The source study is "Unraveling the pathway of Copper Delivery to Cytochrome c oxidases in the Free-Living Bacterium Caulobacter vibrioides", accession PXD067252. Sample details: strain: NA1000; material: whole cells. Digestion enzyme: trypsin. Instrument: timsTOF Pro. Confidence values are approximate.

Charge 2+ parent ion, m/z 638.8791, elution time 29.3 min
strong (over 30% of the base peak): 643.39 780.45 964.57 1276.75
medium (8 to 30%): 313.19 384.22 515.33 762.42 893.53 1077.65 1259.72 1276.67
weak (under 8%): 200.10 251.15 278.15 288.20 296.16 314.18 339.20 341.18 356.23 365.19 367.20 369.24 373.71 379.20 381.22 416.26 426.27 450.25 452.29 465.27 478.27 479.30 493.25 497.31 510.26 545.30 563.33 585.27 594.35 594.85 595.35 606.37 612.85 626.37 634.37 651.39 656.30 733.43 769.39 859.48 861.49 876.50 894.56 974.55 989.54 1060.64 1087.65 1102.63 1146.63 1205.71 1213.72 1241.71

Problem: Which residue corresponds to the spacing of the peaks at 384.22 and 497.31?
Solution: The difference is 113.09, which corresponds to leucine or isoleucine (L/I), residue mass 113.08.

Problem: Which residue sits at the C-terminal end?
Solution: Arginine [R].

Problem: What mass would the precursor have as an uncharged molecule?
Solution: 1275.744 Da. Working: subtract the proton mass 1.00728 from the m/z, then multiply by 2.

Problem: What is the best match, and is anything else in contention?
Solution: AQLALHQVQLR
How sure: high

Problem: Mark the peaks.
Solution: 288.20: y2 +LR, 416.26: y3 +Q, 515.33: y4 +V, 643.39: y5 +Q, 780.45: y6 +H, 893.53: y7 +L, 964.57: y8 +A, 1077.65: y9 +L, 1205.71: y10 +Q, 200.10: b2 +AQ, 313.19: b3 +L, 384.22: b4 +A, 497.31: b5 +L, 634.37: b6 +H, 762.42: b7 +Q, 861.49: b8 +V, 989.54: b9 +Q, 1102.63: b10 +L, 626.37: y5-NH3, 876.50: y7-NH3, 1060.64: y9-NH3, 594.85: y10-NH3 2+, 296.16: b3-NH3, 367.20: b4-NH3, 479.30: b5-H2O, 356.23: a4, 606.37: a6, 1276.75: parent, 365.19: internal HQV, 426.27: internal QLAL, 450.25: internal ALHQ, 478.27: internal LHQV, 493.25: internal HQVQ, 595.35: y10-NH3 2+ 13C

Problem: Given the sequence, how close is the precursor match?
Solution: Error in ppm: +2.0 (calculated m/z 638.8779).

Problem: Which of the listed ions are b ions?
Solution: b2, b3, b4, b5, b6, b7, b8, b9 and b10.

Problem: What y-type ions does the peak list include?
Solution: y2, y3, y4, y5, y6, y7, y8, y9 and y10.